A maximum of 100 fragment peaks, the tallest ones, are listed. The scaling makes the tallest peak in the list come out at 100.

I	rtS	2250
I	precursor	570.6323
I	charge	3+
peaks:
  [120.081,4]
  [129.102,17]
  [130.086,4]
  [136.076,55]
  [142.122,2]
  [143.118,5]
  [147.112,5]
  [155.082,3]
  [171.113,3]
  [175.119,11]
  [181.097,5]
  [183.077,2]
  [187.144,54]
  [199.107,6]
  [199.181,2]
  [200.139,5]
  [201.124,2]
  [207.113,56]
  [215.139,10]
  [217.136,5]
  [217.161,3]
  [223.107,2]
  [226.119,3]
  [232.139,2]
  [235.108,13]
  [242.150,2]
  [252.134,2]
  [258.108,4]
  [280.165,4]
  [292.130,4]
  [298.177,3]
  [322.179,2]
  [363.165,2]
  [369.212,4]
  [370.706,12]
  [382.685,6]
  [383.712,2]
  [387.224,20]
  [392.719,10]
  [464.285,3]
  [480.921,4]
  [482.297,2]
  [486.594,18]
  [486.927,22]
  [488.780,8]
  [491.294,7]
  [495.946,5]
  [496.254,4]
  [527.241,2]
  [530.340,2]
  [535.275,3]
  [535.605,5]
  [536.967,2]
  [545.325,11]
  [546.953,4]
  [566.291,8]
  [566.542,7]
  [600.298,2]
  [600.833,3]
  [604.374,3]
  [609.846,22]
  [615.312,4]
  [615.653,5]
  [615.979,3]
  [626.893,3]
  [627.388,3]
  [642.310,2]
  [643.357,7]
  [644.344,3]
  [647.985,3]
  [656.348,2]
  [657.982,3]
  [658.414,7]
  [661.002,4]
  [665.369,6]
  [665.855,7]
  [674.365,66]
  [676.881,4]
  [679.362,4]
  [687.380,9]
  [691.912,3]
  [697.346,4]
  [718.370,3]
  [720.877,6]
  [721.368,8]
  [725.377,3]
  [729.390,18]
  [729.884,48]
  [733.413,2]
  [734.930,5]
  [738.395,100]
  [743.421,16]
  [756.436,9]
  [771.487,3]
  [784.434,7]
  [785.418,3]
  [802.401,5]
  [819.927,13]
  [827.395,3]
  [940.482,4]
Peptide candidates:
1. AYQEELSRELSKTR: almost certain
Modified residues: none
Molecular formula: C72H120N22O26
Error: +0.4 ppm
Bonds covered: 10 of 13
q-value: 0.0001
Protein: TRIO and F-actin-binding protein (Triobp, Q99KW3)
Position in protein: 1815-1828
Observed mass: 1708.875 Da
Residues the ladder does not order: S7-R8, S11-T13
Ions assigned:
738.395  y(12)++
674.365  y(11)++
207.113  a(2)
136.076  immonium Y
729.884  y(12)-NH3++
609.846  y(10)++
729.390  y(12)-H2O++
235.108  b(2)
819.927  y(13)++
175.119  y(1)
545.325  y(9)++
488.780  y(8)++
665.855  y(11)-NH3++
491.294  y(4)
546.953  y(13)+++
258.108  QE internal
292.130  YQ internal
604.374  y(5)
600.833  y(10)-H2O++
363.165  b(3)
201.124  LS internal
733.413  y(6)

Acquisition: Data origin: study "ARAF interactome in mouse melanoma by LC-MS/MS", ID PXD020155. The sample was taken from Mus musculus. Experimental condition: strain: NRAS-mutated mouse melanoma cells; material: cultured melanoma cells; medium: HAM F-12 with 10% fetal bovine serum; extract: anti-ARAF immunoprecipitation, on-bead tryptic digest. Proteolysis: trypsin. Acquired on Q Exactive HF-X with HCD.